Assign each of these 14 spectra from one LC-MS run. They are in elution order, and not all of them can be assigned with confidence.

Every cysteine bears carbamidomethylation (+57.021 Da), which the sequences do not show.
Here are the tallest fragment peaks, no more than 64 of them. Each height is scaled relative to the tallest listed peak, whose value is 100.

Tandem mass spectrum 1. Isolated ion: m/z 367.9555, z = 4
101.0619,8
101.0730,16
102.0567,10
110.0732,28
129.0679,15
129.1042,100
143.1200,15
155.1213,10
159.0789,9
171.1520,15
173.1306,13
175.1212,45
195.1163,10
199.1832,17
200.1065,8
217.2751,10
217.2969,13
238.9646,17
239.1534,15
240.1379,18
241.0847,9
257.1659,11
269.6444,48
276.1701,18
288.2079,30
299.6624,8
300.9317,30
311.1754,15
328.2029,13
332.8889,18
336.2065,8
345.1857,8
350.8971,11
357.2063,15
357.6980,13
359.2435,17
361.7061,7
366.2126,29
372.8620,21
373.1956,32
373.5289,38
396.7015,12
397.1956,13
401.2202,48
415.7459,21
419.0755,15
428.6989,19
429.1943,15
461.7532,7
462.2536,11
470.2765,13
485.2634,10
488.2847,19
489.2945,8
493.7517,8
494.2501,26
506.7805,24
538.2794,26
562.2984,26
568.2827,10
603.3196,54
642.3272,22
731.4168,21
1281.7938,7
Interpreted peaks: no ion series assigned
Candidate sequences: none found
Neutral mass: 1467.793 Da

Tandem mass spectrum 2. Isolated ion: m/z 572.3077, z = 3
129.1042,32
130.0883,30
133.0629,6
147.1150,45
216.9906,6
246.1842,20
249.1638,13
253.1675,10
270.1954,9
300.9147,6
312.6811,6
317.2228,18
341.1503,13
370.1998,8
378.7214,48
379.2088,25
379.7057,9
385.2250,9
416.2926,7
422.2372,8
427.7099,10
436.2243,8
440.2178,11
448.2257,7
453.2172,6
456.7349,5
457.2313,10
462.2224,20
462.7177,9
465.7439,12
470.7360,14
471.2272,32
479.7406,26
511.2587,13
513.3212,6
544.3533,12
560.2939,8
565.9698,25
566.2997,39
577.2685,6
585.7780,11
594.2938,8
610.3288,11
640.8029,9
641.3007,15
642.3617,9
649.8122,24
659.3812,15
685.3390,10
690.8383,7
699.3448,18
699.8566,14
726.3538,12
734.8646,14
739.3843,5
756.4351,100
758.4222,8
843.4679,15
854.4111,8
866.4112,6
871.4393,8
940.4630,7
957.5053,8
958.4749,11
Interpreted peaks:
- 147.1150: y1
- 246.1842: y2
- 317.2228: y3
- 416.2926: y4
- 544.3533: y5
- 659.3812: y6
- 756.4351: y7
- 378.7214: y7 2+
- 843.4679: y8
- 422.2372: y8 2+
- 957.5053: y9
- 270.1954: b2
- 385.2250: b3
- 513.3212: b4
- 642.3617: b5
- 871.4393: b7
- 436.2243: b7 2+
- 958.4749: b8
- 479.7406: b8 2+
- 585.7780: b10 2+
- 649.8122: b11 2+
- 699.3448: b12 2+
- 734.8646: b13 2+
- 129.1042: y1-H2O
- 130.0883: y1-NH3
- 253.1675: b2-NH3
- 312.6811: b5-H2O 2+
- 739.3843: b6-H2O
- 370.1998: b6-H2O 2+
- 854.4111: b7-NH3
- 427.7099: b7-NH3 2+
- 940.4630: b8-H2O
- 470.7360: b8-H2O 2+
- 471.2272: b8-NH3 2+
- 577.2685: b10-NH3 2+
- 640.8029: b11-H2O 2+
- 641.3007: b11-NH3 2+
- 690.8383: b12-NH3 2+
- 726.3538: b13-NH3 2+
- 565.9698: precursor-H2O 3+
- 566.2997: precursor-NH3 3+
- 341.1503: internal-PDQ
- 440.2178: internal-PDQV
- 511.2587: internal-PDQVA
- 610.3288: internal-PDQVAV
Candidate sequences:
1) IRDKEDNSPDQVAVK selected as M+1, probability 99%
Elemental formula: C71H120N22O27
Monoisotopic mass: 1712.8693 Da
Neutral mass: 1713.901 Da (M+1 peak)

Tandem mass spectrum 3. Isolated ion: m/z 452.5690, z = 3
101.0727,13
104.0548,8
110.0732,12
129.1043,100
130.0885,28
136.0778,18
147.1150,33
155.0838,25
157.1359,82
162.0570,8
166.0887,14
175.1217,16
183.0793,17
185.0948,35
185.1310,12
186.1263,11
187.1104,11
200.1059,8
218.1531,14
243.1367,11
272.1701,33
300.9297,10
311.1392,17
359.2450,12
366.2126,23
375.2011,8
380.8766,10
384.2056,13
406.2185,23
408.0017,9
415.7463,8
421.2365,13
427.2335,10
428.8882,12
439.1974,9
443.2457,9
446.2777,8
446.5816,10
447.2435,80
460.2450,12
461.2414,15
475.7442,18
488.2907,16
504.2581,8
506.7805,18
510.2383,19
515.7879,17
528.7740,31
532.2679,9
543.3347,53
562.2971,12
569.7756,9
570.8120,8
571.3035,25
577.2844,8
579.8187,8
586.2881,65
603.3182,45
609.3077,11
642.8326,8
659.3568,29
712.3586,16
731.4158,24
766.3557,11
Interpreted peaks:
- 147.1150: y1
- 218.1531: y2
- 406.2185: y4
- 460.2450: y8 2+
- 528.7740: y9 2+
- 586.2881: y10 2+
- 642.8326: y11 2+
- 428.8882: y11 3+
- 185.1310: b2
- 475.7442: b8 2+
- 504.2581: b9 2+
- 569.7756: b10 2+
- 129.1043: y1-H2O
- 130.0885: y1-NH3
- 577.2844: y10-H2O 2+
- 157.1359: a2
- 104.0548: Imm-M
- 110.0732: Imm-H
Candidate sequences:
1) AIDHLREN[+0.9840]GMAK, probability 90%
Elemental formula: C56H94N18O19S
Monoisotopic mass: 1354.6663 Da
Error: +13.9 ppm
Protein: Elongation factor Ts (tsf, A0A2R8A0E4)
Protein positions: 37-48
Organism: Carnobacterium divergens
Neutral mass: 1354.685 Da

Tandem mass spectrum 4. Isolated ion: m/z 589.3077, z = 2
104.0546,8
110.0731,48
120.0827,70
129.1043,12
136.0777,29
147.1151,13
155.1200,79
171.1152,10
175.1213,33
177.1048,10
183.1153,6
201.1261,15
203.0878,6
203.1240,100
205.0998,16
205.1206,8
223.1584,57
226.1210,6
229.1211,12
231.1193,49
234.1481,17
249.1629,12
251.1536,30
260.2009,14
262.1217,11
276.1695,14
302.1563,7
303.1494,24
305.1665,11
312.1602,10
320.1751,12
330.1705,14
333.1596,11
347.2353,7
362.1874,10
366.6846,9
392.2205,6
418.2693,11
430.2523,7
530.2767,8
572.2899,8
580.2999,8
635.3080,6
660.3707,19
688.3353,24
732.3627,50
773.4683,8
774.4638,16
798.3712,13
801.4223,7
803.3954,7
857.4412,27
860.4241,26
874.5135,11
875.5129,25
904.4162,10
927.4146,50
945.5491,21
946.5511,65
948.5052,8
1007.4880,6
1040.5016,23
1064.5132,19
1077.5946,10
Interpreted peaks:
- 147.1151: y1
- 234.1481: y2
- 392.2205: y4
- 635.3080: y6
- 732.3627: y7
- 366.6846: y7 2+
- 803.3954: y8
- 860.4241: y9
- 1007.4880: y10
- 1064.5132: y11
- 171.1152: b2
- 129.1043: y1-H2O
- 580.2999: precursor-H2O 2+
- 226.1210: internal-GAP
- 262.1217: internal-GFG
- 333.1596: internal-GFGA
- 120.0827: Imm-F
Candidate sequences:
1) IGFGAPNEGTSK, probability 99%
Elemental formula: C51H80N14O18
Monoisotopic mass: 1176.5775 Da
Error: +19.8 ppm
Protein: Transketolase (tkt, A0AAW8R8E8)
Protein positions: 249-260
Organism: Carnobacterium divergens
Neutral mass: 1176.601 Da

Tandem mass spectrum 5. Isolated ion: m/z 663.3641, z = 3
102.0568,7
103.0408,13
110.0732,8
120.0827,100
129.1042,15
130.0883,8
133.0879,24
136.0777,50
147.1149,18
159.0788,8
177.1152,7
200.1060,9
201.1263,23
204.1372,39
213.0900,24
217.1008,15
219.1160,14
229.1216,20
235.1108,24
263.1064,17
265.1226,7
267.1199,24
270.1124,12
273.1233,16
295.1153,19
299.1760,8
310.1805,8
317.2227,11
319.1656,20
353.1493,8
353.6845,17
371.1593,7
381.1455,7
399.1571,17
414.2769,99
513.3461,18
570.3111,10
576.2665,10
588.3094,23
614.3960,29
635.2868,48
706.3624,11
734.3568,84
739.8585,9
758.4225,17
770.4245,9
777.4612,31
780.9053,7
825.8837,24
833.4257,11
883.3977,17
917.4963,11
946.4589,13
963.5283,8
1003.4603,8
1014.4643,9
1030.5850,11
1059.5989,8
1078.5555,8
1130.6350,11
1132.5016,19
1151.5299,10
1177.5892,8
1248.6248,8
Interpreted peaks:
- 147.1149: y1
- 1177.5892: y12
- 1248.6248: y13
- 780.9053: y16 2+
- 229.1216: b2
- 129.1042: y1-H2O
- 130.0883: y1-NH3
- 310.1805: b3-H2O
- 102.0568: a1
- 201.1263: a2
Candidate sequences:
1) EVVVAQLAADTATAEGDKAK selected as M+1, probability 75%
Neutral mass: 1987.070 Da (M+1 peak)

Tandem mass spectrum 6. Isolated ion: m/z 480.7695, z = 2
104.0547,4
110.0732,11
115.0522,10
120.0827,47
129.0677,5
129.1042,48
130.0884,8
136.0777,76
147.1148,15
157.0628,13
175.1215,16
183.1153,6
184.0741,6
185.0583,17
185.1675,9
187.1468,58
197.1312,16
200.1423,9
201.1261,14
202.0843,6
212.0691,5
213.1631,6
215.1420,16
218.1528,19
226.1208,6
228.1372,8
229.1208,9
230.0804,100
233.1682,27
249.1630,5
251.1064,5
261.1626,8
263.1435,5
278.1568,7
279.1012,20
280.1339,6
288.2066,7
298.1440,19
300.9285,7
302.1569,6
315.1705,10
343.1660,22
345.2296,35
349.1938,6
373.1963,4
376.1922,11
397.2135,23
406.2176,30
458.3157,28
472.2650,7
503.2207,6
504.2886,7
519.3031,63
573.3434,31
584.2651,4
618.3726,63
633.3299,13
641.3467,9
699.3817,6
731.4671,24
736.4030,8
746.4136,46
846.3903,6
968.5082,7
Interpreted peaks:
- 147.1148: y1
- 218.1528: y2
- 349.1938: y3
- 406.2176: y4
- 519.3031: y5
- 618.3726: y6
- 230.0804: b2
- 343.1660: b3
- 129.1042: y1-H2O
- 130.0884: y1-NH3
- 200.1423: y2-H2O
- 201.1261: y2-NH3
- 212.0691: b2-H2O
- 202.0843: a2
- 315.1705: a3
- 302.1569: internal-LGM
- 373.1963: internal-LGMA
- 104.0547: Imm-M
Candidate sequences:
1) NN[+0.9840]IVLGMAK, probability 55%
2) N[+0.9840]NIVLGMAK, probability 45%
Same sequence; the site is what is uncertain.
Neutral mass: 959.524 Da

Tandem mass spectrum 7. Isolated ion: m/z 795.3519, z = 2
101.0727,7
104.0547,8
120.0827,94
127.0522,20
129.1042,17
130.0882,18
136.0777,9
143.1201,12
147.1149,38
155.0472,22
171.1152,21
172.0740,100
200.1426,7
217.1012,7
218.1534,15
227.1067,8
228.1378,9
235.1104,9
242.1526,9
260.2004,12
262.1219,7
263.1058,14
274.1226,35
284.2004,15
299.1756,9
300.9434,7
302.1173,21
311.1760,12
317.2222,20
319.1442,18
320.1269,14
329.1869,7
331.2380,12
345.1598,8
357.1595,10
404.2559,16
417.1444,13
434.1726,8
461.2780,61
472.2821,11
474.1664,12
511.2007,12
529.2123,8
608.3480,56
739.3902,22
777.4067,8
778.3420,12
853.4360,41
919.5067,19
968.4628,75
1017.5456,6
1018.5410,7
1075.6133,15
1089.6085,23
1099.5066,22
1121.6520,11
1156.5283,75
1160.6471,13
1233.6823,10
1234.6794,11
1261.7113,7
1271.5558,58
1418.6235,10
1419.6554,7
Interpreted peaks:
- 147.1149: y1
- 260.2004: y2
- 317.2222: y3
- 404.2559: y4
- 461.2780: y5
- 608.3480: y6
- 739.3902: y7
- 853.4360: y8
- 968.4628: y9
- 1099.5066: y10
- 1156.5283: y11
- 1271.5558: y12
- 1418.6235: y13
- 172.0740: b2
- 319.1442: b3
- 434.1726: b4
- 129.1042: y1-H2O
- 130.0882: y1-NH3
- 155.0472: b2-NH3
- 302.1173: b3-NH3
- 417.1444: b4-NH3
- 474.1664: b5-NH3
- 143.1201: internal-GI-CO
- 171.1152: internal-GI
- 235.1104: internal-FN[+0.9840]-CO
- 262.1219: internal-NF
- 263.1058: internal-FN[+0.9840]
- 320.1269: internal-FN[+0.9840]G
- 104.0547: Imm-M
- 120.0827: Imm-F
Candidate sequences:
1) GNFN[+0.9840]GMDNMFGSGIK, probability 99%
Elemental formula: C67H100N18O23S2
Monoisotopic mass: 1588.6650 Da
Error: +15.2 ppm
Protein: Signal recognition particle protein (ffh, A0A2R8A0P3)
Protein positions: 433-447
Organism: Carnobacterium divergens
Neutral mass: 1588.689 Da

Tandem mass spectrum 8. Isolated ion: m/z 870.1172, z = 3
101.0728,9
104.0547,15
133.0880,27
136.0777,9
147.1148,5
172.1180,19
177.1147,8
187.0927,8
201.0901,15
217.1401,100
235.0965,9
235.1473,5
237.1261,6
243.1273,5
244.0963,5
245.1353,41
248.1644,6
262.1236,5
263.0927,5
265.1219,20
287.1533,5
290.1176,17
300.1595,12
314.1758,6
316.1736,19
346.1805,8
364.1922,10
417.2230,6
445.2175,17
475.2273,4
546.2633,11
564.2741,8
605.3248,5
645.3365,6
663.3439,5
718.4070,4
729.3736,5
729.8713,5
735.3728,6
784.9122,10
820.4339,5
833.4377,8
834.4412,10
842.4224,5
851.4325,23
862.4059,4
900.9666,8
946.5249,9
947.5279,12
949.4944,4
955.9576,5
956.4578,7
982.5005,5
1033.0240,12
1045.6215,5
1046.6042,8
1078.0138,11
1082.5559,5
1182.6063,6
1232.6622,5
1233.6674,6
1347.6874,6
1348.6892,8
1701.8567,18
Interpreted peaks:
- 862.4059: y7
- 1701.8567: y15
- 851.4325: y15 2+
- 900.9666: y16 2+
- 982.5005: y17 2+
- 1033.0240: y18 2+
- 1082.5559: y19 2+
- 1182.6063: y21 2+
- 245.1353: b2
- 316.1736: b3
- 445.2175: b4
- 645.3365: b6
- 842.4224: y15-H2O 2+
- 217.1401: a2
- 417.2230: a4
- 201.0901: internal-AE
- 237.1261: internal-TY-CO
- 265.1219: internal-TY
- 300.1595: internal-AEV
- 314.1758: internal-IAE
- 346.1805: internal-VTY-H2O
- 364.1922: internal-VTY
- 104.0547: Imm-M
- 136.0777: Imm-Y
Candidate sequences:
1) MIAEVTYVPTGEDKVILDHTYVD, probability 90%
Elemental formula: C117H182N26O39S
Monoisotopic mass: 2607.2778 Da
Error: +19.9 ppm
Protein: N-acetyltransferase (CKN69_00025, A0A2R7ZX64)
Protein positions: 19-41
Organism: Carnobacterium divergens
Neutral mass: 2607.330 Da

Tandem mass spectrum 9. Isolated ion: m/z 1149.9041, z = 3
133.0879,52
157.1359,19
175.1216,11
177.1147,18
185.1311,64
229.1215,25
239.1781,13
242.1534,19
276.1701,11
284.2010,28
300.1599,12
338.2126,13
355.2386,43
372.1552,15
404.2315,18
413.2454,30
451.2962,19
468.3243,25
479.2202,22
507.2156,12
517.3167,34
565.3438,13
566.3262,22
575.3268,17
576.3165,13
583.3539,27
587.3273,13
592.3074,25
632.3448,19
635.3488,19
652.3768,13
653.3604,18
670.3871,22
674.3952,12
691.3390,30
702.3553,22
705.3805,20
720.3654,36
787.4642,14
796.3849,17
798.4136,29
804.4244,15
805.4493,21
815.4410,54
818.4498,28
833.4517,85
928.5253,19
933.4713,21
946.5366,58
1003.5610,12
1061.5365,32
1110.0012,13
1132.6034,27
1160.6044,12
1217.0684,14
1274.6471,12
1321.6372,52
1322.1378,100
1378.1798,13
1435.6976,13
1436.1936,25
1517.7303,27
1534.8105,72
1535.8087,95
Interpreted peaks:
- 175.1216: y1
- 276.1701: y2
- 404.2315: y4
- 517.3167: y5
- 632.3448: y6
- 818.4498: y8
- 933.4713: y9
- 1061.5365: y10
- 1160.6044: y11
- 1274.6471: y12
- 1321.6372: y25 2+
- 1378.1798: y26 2+
- 1435.6976: y27 2+
- 185.1311: b2
- 284.2010: b3
- 413.2454: b4
- 576.3165: b5
- 691.3390: b6
- 804.4244: b7
- 157.1359: a2
- 242.1534: internal-LGA
- 300.1599: internal-AVE
- 507.2156: internal-VEYD
- 1322.1378: y25 2+ M+1
- 1436.1936: y27 2+ M+1
Candidate sequences:
1) LAVEYDLPITLHAGECGCATNVQDSVDLGATR selected as M+2, probability 98%
Elemental formula: C145H233N41O52S2
Monoisotopic mass: 3444.6290 Da
Protein: adenosine deaminase (add, A0A7Z8D1R0)
Protein positions: 191-222
Organism: Carnobacterium divergens
Neutral mass: 3446.690 Da (M+2 peak)

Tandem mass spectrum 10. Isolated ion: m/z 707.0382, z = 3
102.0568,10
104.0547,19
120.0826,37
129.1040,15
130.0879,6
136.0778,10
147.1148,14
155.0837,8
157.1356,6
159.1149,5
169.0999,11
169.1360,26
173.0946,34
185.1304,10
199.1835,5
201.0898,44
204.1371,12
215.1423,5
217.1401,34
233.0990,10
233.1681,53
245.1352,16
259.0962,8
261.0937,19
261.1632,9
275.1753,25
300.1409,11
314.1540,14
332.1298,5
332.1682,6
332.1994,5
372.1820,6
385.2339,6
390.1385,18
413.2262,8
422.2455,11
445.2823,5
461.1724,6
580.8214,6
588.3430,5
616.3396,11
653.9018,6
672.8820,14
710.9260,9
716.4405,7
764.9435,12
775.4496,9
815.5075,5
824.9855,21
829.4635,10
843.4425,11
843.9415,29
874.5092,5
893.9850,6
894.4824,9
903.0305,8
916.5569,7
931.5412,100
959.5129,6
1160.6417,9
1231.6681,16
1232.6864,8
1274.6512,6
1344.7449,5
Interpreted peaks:
- 147.1148: y1
- 204.1371: y2
- 275.1753: y3
- 588.3430: y6
- 716.4405: y7
- 815.5075: y8
- 916.5569: y9
- 1160.6417: y11
- 580.8214: y11 2+
- 1231.6681: y12
- 616.3396: y12 2+
- 1344.7449: y13
- 672.8820: y13 2+
- 764.9435: y15 2+
- 829.4635: y16 2+
- 893.9850: y17 2+
- 959.5129: y18 2+
- 201.0898: b2
- 332.1298: b3
- 461.1724: b4
- 129.1040: y1-H2O
- 130.0879: y1-NH3
- 173.0946: a2
- 372.1820: internal-EEI
- 390.1385: internal-EME
- 102.0568: Imm-E
- 104.0547: Imm-M
- 894.4824: y17 2+ M+1
Candidate sequences:
1) AEMEEIALADETVKEAIAGK selected as M+1, probability 99%
Elemental formula: C90H152N22O34S
Monoisotopic mass: 2117.0562 Da
Protein: Leucine--tRNA ligase (leuS, A0AAW8RHJ0)
Protein positions: 767-786
Organism: Carnobacterium divergens
Neutral mass: 2118.093 Da (M+1 peak)

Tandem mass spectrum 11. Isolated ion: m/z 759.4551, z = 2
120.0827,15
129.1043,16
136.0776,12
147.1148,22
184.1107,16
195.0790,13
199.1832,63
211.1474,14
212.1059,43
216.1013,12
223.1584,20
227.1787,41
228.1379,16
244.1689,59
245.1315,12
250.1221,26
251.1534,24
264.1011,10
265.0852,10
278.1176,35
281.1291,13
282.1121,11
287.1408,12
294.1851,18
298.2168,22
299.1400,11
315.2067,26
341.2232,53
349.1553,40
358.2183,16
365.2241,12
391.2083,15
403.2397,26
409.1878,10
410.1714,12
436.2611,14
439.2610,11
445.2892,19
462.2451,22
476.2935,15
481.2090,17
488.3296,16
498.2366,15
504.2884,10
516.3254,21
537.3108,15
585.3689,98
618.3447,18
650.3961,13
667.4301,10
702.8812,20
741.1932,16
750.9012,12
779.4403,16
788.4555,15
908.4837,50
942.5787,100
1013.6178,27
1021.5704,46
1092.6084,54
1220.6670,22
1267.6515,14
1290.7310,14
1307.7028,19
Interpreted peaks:
- 147.1148: y1
- 585.3689: y5
- 942.5787: y8
- 1013.6178: y9
- 1290.7310: y11
- 227.1787: b2
- 341.2232: b3
- 504.2884: b4
- 129.1043: y1-H2O
- 199.1832: a2
- 476.2935: a4
- 349.1553: internal-NYA
- 358.2183: internal-PFI
- 439.2610: internal-PLVE
- 667.4301: internal-PFIPLV
- 120.0827: Imm-F
- 136.0776: Imm-Y
Candidate sequences:
1) IINYAPFIPLVEK selected as M+1, probability 99%
Elemental formula: C75H117N15O18
Monoisotopic mass: 1515.8701 Da
Protein: DUF218 domain-containing protein (CKN69_09340, A0A2R8A0F5)
Protein positions: 175-187
Organism: Carnobacterium divergens
Neutral mass: 1516.896 Da (M+1 peak)

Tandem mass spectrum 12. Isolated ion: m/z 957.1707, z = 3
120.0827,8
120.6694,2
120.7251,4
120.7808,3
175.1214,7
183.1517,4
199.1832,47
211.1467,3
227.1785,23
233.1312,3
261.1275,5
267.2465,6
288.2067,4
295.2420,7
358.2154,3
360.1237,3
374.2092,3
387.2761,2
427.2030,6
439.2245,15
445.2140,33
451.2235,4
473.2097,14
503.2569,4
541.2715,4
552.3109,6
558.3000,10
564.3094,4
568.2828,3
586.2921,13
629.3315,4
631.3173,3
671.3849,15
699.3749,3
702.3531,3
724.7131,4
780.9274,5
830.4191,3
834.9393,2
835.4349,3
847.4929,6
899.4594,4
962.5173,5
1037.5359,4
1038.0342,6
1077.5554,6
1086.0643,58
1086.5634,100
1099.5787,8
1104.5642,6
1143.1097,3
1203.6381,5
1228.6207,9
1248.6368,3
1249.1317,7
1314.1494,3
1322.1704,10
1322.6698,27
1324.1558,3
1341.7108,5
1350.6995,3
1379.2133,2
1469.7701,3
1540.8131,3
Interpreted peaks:
- 175.1214: y1
- 288.2067: y2
- 387.2761: y3
- 847.4929: y7
- 962.5173: y8
- 1099.5787: y9
- 1228.6207: y10
- 1341.7108: y11
- 1469.7701: y12
- 1540.8131: y13
- 834.9393: y14 2+
- 899.4594: y15 2+
- 1037.5359: y17 2+
- 1086.0643: y18 2+
- 1248.6368: y21 2+
- 1322.1704: y22 2+
- 227.1785: b2
- 586.2921: b5
- 699.3749: b6
- 1077.5554: y18-NH3 2+
- 568.2828: b5-H2O
- 199.1832: a2
- 558.3000: a5
- 671.3849: a6
- 183.1517: internal-IP-CO
- 211.1467: internal-IP
- 233.1312: internal-PY-CO
- 261.1275: internal-PY
- 360.1237: internal-FD[-18.0106]D
- 473.2097: internal-LFD[-18.0106]D
- 503.2569: internal-PYLE
- 631.3173: internal-PYLEQ
- 702.3531: internal-PYLEQA
- 120.0827: Imm-F
- 835.4349: y14 2+ M+1
- 1038.0342: y17 2+ M+1
- 1086.5634: y18 2+ M+1
- 1249.1317: y21 2+ M+1
- 1322.6698: y22 2+ M+1
Candidate sequences:
1) LLFD[-18.0106]DIPYLEQAQIEHDNFAQVLR, probability 45%
2) LLFDD[-18.0106]IPYLEQAQIEHDNFAQVLR, probability 45%
Same sequence; the site is what is uncertain.
Protein: Arginine deiminase (arcA, A0AAW8RAT9)
Protein positions: 39-62
Organism: Carnobacterium divergens
Neutral mass: 2868.490 Da

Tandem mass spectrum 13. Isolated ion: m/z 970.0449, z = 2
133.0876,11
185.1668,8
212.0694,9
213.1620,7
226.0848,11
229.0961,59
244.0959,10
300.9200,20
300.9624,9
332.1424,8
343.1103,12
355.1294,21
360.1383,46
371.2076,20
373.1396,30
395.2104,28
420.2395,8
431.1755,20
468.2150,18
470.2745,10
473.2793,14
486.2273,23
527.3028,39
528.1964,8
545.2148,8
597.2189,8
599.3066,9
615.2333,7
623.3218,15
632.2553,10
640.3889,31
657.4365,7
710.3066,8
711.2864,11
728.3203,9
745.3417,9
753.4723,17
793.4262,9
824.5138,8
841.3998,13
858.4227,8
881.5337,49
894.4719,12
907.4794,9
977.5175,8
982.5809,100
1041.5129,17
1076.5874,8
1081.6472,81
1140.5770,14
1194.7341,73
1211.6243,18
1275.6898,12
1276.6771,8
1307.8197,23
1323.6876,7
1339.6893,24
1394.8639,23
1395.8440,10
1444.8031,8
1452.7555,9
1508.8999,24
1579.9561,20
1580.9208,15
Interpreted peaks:
- 371.2076: y3
- 470.2745: y4
- 527.3028: y5
- 640.3889: y6
- 753.4723: y7
- 824.5138: y8
- 881.5337: y9
- 982.5809: y10
- 1081.6472: y11
- 1194.7341: y12
- 1307.8197: y13
- 1394.8639: y14
- 1508.8999: y15
- 1579.9561: y16
- 229.0961: b2
- 360.1383: b3
- 431.1755: b4
- 545.2148: b5
- 632.2553: b6
- 745.3417: b7
- 858.4227: b8
- 212.0694: b2-NH3
- 343.1103: b3-NH3
- 528.1964: b5-NH3
- 615.2333: b6-NH3
- 728.3203: b7-NH3
- 841.3998: b8-NH3
- 1041.5129: b10-NH3
- 1452.7555: b15-NH3
- 332.1424: a3
- 185.1668: internal-LV-CO
- 213.1620: internal-LV
Candidate sequences:
1) NNMANSLLVTGAILGVN[-17.0265]VR, probability 70%
Neutral mass: 1938.075 Da

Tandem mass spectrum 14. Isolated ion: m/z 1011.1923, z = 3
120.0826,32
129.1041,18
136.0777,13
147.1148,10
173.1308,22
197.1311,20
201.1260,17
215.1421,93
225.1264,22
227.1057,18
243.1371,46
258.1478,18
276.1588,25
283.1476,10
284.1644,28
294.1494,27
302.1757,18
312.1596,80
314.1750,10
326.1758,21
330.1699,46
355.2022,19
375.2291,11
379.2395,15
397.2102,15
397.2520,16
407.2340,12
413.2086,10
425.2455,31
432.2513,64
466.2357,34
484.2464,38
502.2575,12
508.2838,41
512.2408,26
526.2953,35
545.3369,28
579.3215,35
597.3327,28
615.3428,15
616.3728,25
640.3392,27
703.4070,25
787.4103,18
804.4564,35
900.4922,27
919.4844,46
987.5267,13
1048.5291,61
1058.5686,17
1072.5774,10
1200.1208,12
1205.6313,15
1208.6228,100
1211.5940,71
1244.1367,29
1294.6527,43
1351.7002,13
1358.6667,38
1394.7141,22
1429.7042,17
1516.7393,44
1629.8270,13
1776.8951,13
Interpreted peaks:
- 147.1148: y1
- 276.1588: y2
- 375.2291: y3
- 432.2513: y4
- 545.3369: y5
- 616.3728: y6
- 703.4070: y7
- 804.4564: y8
- 919.4844: y9
- 1048.5291: y10
- 1211.5940: y11
- 1358.6667: y12
- 1429.7042: y13
- 1516.7393: y14
- 1629.8270: y15
- 1776.8951: y16
- 1208.6228: y22 2+
- 1244.1367: y23 2+
- 1294.6527: y24 2+
- 1394.7141: y26 2+
- 243.1371: b2
- 330.1699: b3
- 615.3428: b6
- 129.1041: y1-H2O
- 258.1478: y2-H2O
- 225.1264: b2-H2O
- 312.1596: b3-H2O
- 425.2455: b4-H2O
- 526.2953: b5-H2O
- 597.3327: b6-H2O
- 215.1421: a2
- 302.1757: a3
- 173.1308: internal-LS-CO
- 201.1260: internal-LS
- 227.1057: internal-PE
- 326.1758: internal-PEV
- 397.2102: internal-APEV
- 512.2408: internal-PEVAD
- 640.3392: internal-PEVADK
- 120.0826: Imm-F
- 136.0777: Imm-Y
Candidate sequences:
1) ELSITAPEVADKFISAFYEDTSALGVEK selected as M+1, probability 99%
Elemental formula: C137H212N30O47
Monoisotopic mass: 3029.5121 Da
Protein: Cysteine--tRNA ligase (cysS, A0A2R7ZQV7)
Protein positions: 80-107
Organism: Carnobacterium divergens
Neutral mass: 3030.555 Da (M+1 peak)

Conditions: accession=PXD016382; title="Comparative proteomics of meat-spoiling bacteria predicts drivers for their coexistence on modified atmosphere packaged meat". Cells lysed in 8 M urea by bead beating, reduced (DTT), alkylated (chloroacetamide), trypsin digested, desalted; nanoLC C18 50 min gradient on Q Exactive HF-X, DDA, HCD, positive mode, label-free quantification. The sample: material: bacterial cells; medium: meat simulation medium; time: exponential growth phase. For digestion, trypsin was used. Instrument: Q Exactive HF-X (fragmentation by HCD).